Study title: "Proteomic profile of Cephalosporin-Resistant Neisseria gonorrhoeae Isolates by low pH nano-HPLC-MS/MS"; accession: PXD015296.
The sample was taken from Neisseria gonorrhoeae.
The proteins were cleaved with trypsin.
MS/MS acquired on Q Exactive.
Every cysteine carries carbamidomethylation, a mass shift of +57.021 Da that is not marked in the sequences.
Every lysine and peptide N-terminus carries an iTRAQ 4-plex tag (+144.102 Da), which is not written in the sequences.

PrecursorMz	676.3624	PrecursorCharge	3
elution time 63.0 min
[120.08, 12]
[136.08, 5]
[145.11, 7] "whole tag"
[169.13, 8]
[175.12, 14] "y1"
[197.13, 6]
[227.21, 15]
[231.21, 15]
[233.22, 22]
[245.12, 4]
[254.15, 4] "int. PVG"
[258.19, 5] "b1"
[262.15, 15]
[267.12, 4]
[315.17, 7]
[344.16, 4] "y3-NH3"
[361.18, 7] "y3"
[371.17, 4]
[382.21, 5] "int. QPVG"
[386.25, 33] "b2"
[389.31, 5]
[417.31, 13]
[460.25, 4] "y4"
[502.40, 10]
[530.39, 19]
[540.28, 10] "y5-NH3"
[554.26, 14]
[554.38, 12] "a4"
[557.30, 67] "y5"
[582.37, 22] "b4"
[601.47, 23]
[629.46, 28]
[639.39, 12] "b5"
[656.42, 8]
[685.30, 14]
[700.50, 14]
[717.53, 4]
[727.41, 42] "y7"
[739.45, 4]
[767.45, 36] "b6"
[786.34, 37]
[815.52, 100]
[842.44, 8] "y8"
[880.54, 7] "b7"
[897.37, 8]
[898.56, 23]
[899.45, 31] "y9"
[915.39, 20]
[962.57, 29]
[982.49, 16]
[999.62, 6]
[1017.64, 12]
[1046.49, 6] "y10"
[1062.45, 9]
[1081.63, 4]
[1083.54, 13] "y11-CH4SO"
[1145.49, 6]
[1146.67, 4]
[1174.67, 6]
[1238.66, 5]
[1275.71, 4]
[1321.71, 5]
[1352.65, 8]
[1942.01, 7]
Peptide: IQPVGQLTM[Oxidation]GDGIPVGER
Match confidence: 0.99
Chemical formula: C84[13C]3H147N24[15N]O28S
Calculated monoisotopic mass: 2026.0639 Da
Explained intensity: 38%
Bond coverage: 14 of 17
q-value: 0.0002
Order not fixed by the main ion series: P3-V4, G12-I13, G16-E17
Likely co-fragmented peptide: KLVADM[Oxidation]FETMYESR/3 at m/z 675.34, with 262.15 (y2); 530.39 (b2); 554.26 (y4); 629.46 (b3); 685.30 (y5); 700.50 (b4); 786.34 (y6); 815.52 (b5); 915.39 (y7); 1062.45 (y8); 1238.66 (b8)